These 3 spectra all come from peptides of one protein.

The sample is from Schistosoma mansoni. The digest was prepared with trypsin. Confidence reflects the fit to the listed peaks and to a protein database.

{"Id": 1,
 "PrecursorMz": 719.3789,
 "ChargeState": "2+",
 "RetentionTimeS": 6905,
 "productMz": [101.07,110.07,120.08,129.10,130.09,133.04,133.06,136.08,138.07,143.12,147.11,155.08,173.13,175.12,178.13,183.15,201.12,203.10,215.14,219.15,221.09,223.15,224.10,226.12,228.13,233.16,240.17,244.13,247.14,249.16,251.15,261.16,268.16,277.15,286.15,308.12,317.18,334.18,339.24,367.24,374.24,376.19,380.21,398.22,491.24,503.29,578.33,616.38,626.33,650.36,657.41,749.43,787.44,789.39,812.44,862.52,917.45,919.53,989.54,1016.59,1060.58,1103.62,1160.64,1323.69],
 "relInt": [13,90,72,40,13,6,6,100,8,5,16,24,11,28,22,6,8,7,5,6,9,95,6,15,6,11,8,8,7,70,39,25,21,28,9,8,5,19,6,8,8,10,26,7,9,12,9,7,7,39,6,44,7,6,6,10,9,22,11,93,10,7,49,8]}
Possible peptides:
- HIFVEYAGFLNK (prob. 99%)
Annotation:
110.07,immonium H
120.08,immonium F
129.10,y1-H2O
130.09,y1-NH3
136.08,immonium Y
147.11,y1
219.15,internal FV-CO
223.15,a2
228.13,internal LN
244.13,y2-NH3
247.14,internal FV
251.15,b2
261.16,y2
374.24,y3
376.19,internal FVE
380.21,b3-H2O
398.22,b3
578.33,y5
626.33,b5
789.39,b6
812.44,y7
917.45,b8
Looks chimeric with: IYGSPGIVFTVQR, charge 2, m/z 718.90; its peaks: y1 175.12, b2 277.15, b3 334.18, y4 503.29, y5 650.36, y6 749.43, y7 862.52, y8 919.53, y9 1016.59, y10 1103.62, y11 1160.64

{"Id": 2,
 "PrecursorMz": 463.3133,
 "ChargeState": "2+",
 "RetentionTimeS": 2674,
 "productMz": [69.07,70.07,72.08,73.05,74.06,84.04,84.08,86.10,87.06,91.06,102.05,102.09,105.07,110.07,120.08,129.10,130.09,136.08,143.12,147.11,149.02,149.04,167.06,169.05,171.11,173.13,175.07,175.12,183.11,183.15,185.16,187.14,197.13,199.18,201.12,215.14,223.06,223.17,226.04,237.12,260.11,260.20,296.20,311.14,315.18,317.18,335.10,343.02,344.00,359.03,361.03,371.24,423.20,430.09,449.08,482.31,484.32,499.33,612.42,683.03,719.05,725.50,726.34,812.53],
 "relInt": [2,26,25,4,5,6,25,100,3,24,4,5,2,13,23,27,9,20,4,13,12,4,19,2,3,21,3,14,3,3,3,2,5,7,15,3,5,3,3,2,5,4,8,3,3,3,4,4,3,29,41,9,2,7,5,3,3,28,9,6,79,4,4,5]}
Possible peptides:
- LSIIPVRK (prob. 99%)
Annotation:
70.07,immonium P
72.08,immonium V
84.08,immonium K-NH3
86.10,immonium L/I
129.10,y1-H2O
130.09,y1-NH3
147.11,y1
173.13,a2
183.11,b2-H2O
201.12,b2
296.20,b3-H2O
482.31,y4-NH3
499.33,y4
612.42,y5
725.50,y6
812.53,y7

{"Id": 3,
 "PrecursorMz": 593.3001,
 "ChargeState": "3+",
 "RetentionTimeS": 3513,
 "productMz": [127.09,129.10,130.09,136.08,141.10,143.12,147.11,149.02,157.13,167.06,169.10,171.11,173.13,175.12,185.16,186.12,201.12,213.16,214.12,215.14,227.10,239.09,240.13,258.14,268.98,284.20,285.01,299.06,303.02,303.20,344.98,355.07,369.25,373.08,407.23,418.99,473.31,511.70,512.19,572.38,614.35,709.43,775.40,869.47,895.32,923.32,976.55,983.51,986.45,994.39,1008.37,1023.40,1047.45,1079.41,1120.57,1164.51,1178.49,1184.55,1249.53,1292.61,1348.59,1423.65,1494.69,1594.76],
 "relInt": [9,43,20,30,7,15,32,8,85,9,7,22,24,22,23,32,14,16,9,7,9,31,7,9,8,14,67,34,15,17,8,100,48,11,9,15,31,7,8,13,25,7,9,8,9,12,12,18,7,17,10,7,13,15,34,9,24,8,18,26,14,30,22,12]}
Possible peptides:
- AIVAMGDHNC(cam)HVGLGVK (prob. 98%)
Annotation:
129.10,y1-H2O
130.09,y1-NH3
147.11,y1
157.13,a2
284.20,b3
303.20,y3
473.31,y5
572.38,y6
709.43,y7
869.47,y8
983.51,y9
1120.57,y10
1292.61,y12
1423.65,y13
1494.69,y14

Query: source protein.
Small ribosomal subunit protein uS5 (G4VH46).

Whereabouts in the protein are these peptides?
AIVAMGDHNCHVGLGVK (107-123), LSIIPVRK (141-148), HIFVEYAGFLNK (245-256).

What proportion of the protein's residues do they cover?
Sequence coverage: 37/261 residues, 14%.